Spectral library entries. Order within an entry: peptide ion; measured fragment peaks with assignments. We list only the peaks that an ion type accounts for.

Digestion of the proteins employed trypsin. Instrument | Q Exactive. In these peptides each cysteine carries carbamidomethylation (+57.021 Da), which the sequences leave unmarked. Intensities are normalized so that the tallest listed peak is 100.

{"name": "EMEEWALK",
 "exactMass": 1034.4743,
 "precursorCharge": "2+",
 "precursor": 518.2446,
 "peaks": [[102.055, 85, "a1"], [104.053, 28, "immonium M"], [129.102, 67, "y1-18"], [130.086, 65, "y1-17"], [147.112, 100, "y1"], [159.091, 93, "immonium W"], [233.095, 48, "a2"], [242.186, 6, "y2-18"], [243.079, 26, "b2-18"], [260.196, 84, "y2"], [261.089, 6, "b2"], [331.233, 68, "y3"], [369.152, 6, "int. EWA-18"], [372.121, 18, "b3-18"], [387.163, 13, "int. EWA"], [427.159, 46, "int. EEW-18"], [445.168, 16, "int. EEW"], [516.210, 20, "int. EEWA"], [628.340, 13, "y5-18"], [646.351, 30, "y5"], [757.381, 16, "y6-18"], [775.393, 48, "y6"]]}
Reliability: confident, 99%

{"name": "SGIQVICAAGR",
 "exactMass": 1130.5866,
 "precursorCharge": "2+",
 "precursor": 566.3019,
 "peaks": [[84.045, 8, "immonium Q-17"], [86.097, 92, "immonium L/I"], [101.072, 12, "immonium Q"], [112.087, 2, "immonium R-17"], [133.043, 3, "immonium C(cam)"], [158.093, 3, "y1-17"], [175.119, 6, "y1"], [200.139, 7, "int. QV-28"], [215.115, 2, "y2-17"], [228.135, 5, "int. QV"], [230.151, 3, "a3"], [232.141, 5, "y2"], [240.136, 3, "b3-18"], [242.150, 9, "int. IQ"], [258.145, 14, "b3"], [286.153, 2, "y3-17"], [299.172, 4, "int. GIQ"], [303.113, 3, "int. CAA"], [303.178, 6, "y3"], [358.211, 3, "a4"], [374.215, 13, "y4"], [386.204, 9, "b4"], [457.280, 2, "a5"], [485.272, 6, "b5"], [517.219, 5, "y5-17"], [534.246, 46, "y5"], [647.331, 100, "y6"], [746.399, 89, "y7"], [857.432, 27, "y8-17"], [874.458, 61, "y8"]]}
Reliability: confident, 99%

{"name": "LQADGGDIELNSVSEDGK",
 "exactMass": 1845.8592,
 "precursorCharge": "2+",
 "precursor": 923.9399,
 "peaks": [[129.102, 7, "y1-18"], [204.134, 39, "y2"], [225.123, 30, "b2-17"], [230.079, 6, "int. DGG"], [242.150, 100, "b2"], [297.154, 9, "int. LNS-18"], [313.187, 10, "b3"], [315.168, 8, "int. LNS"], [319.162, 30, "y3"], [345.106, 7, "int. DGGD"], [448.204, 10, "y4"], [535.236, 74, "y5"], [634.301, 11, "y6"], [721.338, 28, "y7"], [835.381, 33, "y8"], [1077.495, 38, "y10"]]}
Reliability: confident, 99%

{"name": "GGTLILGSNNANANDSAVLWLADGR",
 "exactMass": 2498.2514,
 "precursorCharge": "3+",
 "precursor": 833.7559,
 "peaks": [[158.092, 4, "y1-17"], [159.077, 4, "int. GT"], [171.112, 3, "int. LG"], [175.118, 13, "y1"], [186.087, 5, "int. NA"], [198.087, 15, "b3-18"], [199.180, 6, "int. LI-28"], [215.114, 7, "y2-17"], [215.139, 10, "int. TL"], [216.098, 18, "b3"], [227.174, 7, "int. LI"], [232.140, 100, "y2"], [272.175, 4, "int. LW-28"], [300.169, 6, "int. LW"], [301.185, 15, "a4"], [311.170, 31, "b4-18"], [329.181, 34, "b4"], [347.166, 15, "y3"], [414.272, 13, "a5"], [418.201, 30, "y4"], [424.254, 14, "b5-18"], [442.266, 26, "b5"], [531.288, 43, "y5"], [537.333, 10, "b6-18"], [555.347, 7, "b6"], [717.365, 84, "y6"], [830.453, 66, "y7"], [929.518, 26, "y8"], [1000.562, 14, "y9"], [1087.571, 25, "y10"]]}
Reliability: confident, 99%